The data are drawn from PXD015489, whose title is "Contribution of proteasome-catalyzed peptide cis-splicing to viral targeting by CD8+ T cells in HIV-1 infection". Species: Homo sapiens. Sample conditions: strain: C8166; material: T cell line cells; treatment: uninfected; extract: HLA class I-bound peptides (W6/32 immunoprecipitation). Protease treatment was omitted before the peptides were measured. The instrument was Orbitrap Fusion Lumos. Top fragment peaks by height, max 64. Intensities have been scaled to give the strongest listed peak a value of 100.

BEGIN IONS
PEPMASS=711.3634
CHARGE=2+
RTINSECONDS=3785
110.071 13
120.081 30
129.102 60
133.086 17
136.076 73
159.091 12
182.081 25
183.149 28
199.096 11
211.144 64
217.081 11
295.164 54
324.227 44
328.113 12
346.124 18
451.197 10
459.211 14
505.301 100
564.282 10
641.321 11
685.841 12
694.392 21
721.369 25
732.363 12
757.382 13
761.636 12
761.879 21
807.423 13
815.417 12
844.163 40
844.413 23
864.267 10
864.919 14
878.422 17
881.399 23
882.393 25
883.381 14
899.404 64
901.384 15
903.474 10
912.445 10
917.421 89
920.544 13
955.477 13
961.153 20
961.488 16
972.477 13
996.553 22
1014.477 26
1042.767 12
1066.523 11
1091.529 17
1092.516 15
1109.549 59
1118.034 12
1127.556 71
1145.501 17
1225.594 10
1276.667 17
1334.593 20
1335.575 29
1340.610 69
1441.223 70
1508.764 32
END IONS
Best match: EESKDNTIPLLY 90%
Elemental formula: C63H100N14O23 | Cleavages seen: 5 of 11 | Organism: Homo sapiens | Precursor neutral mass: 1420.712 Da
Assignments: 505.301 is y4 | 917.421 is b8 | 136.076 is immonium Y | 1127.556 is b10 | 899.404 is b8-H2O | 1109.549 is b10-H2O | 295.164 is y2 | 324.227 is int(IPL) | 1014.477 is b9 | 182.081 is y1 | 346.124 is b3 | 459.211 is b8++ | 328.113 is b3-H2O | 564.282 is b10++